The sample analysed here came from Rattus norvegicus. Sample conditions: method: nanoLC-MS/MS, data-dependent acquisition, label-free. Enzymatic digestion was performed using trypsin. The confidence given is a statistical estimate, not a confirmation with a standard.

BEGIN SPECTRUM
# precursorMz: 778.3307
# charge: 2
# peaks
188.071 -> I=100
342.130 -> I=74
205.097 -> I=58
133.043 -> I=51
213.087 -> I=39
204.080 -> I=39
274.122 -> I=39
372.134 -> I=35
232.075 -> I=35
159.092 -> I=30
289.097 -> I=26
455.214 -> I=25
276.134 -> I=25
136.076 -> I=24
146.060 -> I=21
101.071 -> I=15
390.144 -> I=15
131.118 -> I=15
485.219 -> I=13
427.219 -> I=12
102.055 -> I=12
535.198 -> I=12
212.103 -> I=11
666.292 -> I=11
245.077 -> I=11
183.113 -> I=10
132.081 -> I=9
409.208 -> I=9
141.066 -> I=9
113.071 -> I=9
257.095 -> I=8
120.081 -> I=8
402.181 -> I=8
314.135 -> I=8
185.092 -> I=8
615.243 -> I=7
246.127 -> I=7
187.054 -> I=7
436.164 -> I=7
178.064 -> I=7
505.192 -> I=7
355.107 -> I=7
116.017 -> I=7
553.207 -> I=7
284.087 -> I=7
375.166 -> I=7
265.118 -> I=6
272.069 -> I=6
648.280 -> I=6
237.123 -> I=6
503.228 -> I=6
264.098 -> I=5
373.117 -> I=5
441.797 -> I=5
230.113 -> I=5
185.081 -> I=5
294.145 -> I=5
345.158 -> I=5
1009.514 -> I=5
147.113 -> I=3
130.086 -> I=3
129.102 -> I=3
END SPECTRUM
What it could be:
* IC(cam)QTYPDEIC(cam)AW, firm
Elemental formula: C68H98N16O22S2 | Theoretical neutral mass: 1554.6483 Da | Precursor mass error: -0.9 ppm | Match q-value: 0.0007 | Termini: one end was not made by the enzyme | Residues the ladder does not order: I1-C2, P6-I9
Ion assignments: 342.130 internal PDE, 205.097 y1, 133.043 imm(C(cam)), 274.122 b2, 372.134 internal C(cam)QT-H2O, 159.092 imm(W), 455.214 internal PDEI, 276.134 y2, 136.076 imm(Y), 101.071 imm(Q), 390.144 internal C(cam)QT, 485.219 b4-H2O, 102.055 imm(E), 666.292 b5, 402.181 b3, 615.243 internal PDEIC(cam), 246.127 a2, 436.164 y3, 505.192 internal YPDE, 553.207 internal C(cam)QTY, 648.280 b5-H2O, 503.228 b4, 345.158 internal IC(cam)A